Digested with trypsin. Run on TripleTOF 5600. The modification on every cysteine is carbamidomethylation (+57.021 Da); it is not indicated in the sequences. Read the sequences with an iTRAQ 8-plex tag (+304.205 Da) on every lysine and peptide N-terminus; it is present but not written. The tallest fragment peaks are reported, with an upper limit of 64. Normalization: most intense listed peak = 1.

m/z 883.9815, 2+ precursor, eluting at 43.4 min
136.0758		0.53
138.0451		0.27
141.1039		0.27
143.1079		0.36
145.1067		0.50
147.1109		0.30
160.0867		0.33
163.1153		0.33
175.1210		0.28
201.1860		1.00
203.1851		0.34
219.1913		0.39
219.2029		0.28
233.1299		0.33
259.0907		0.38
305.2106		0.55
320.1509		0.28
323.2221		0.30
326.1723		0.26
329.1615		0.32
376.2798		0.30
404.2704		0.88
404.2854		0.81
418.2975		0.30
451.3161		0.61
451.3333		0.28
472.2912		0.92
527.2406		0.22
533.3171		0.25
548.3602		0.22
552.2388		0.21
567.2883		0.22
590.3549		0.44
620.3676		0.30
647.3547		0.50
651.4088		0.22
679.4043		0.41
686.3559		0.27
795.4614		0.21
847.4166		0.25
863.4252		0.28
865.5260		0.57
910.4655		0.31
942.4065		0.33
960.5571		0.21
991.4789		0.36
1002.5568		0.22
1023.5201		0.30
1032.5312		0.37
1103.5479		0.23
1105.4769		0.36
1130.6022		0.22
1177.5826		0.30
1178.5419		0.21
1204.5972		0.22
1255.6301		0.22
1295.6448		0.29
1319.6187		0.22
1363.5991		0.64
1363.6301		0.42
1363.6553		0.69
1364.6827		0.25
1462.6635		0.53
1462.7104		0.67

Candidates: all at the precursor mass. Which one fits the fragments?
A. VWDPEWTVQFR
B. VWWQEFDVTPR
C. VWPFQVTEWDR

The answer is B, VWWQEFDVTPR. How many b and y ions does each candidate match? 5 for A, 9 for B and 5 for C.

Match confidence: very strong
Peaks accounted for:
y1: 175.1210
a1: 376.2798
b1: 404.2854
y4: 472.2912
b2: 590.3549
y7: 863.4252
y8: 991.4789
y9: 1177.5826
b7: 1295.6448
y10: 1363.6553